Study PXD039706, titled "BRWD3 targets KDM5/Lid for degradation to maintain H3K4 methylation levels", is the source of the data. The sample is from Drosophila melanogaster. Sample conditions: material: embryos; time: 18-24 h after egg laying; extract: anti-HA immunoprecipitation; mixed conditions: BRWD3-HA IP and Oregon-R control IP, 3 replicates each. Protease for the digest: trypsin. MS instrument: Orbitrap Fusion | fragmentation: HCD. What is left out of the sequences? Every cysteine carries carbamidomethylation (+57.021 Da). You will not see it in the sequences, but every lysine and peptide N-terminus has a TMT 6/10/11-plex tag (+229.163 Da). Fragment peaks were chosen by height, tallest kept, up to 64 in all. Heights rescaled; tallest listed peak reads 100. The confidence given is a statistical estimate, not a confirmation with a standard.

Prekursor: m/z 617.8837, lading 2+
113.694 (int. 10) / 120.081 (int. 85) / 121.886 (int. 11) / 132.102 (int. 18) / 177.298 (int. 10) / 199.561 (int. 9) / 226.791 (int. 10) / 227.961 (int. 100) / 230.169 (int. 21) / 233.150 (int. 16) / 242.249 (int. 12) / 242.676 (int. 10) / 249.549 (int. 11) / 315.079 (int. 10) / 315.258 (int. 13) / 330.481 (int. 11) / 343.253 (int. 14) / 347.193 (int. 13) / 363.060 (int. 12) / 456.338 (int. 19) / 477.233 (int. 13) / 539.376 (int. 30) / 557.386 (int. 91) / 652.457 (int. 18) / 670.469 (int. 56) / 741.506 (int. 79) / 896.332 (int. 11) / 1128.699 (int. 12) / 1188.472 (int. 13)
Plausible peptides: {"LLTIAFNTL": "99%"}
Elemental formula: C56[13C]4H100N11[15N]O15
Theoretical neutral mass: 1233.7536 Da
Precursor mass error: -0.6 ppm
Intensity explained: 66%
Bonds covered: 8 of 8
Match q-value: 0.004
Termini: one end was not made by the enzyme
Order not fixed by the main ion series: none
Fragment matches:
113.694 (int. 10) = none / 120.081 (int. 85) = Imm-F / 121.886 (int. 11) = none / 132.102 (int. 18) = y1 / 177.298 (int. 10) = none / 199.561 (int. 9) = none / 226.791 (int. 10) = none / 227.961 (int. 100) = none / 230.169 (int. 21) = whole tag / 233.150 (int. 16) = y2 / 242.249 (int. 12) = none / 242.676 (int. 10) = none / 249.549 (int. 11) = none / 315.079 (int. 10) = none / 315.258 (int. 13) = a1 / 330.481 (int. 11) = none / 343.253 (int. 14) = b1 / 347.193 (int. 13) = y3 / 363.060 (int. 12) = none / 456.338 (int. 19) = b2 / 477.233 (int. 13) = y4-NH3 / 539.376 (int. 30) = b3-H2O / 557.386 (int. 91) = b3 / 652.457 (int. 18) = b4-H2O / 670.469 (int. 56) = b4 / 741.506 (int. 79) = b5 / 896.332 (int. 11) = none / 1128.699 (int. 12) = none / 1188.472 (int. 13) = none